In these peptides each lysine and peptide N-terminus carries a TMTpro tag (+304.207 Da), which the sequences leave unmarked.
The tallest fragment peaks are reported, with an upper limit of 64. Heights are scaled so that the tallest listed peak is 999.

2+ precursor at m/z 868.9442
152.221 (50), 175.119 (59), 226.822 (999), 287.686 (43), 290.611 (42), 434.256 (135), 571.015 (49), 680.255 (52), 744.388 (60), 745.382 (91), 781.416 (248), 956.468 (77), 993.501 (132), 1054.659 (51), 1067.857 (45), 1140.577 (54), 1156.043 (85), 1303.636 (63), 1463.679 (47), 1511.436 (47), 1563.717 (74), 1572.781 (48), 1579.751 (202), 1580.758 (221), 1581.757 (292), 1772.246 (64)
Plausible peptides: {"EYFPDTFSTAVR": 0.99}
Chemical formula: C74[13C]7H118N16[15N]2O24
Precursor error: -0.2 ppm
Bond coverage: 6 of 11
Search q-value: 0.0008
Neutral mass: 1735.874 Da
Residues whose order the peaks leave open: P4-D5, T6-A10
Marked peaks: {"y1": 175.119, "b1": 434.256, "b3": 744.388, "y7": 781.416, "b5": 956.468, "y9": 993.501, "y10": 1140.577, "y11": 1303.636, "b10": 1463.679}

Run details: Proteolytic enzyme: trypsin. Instrument: Orbitrap Fusion Lumos.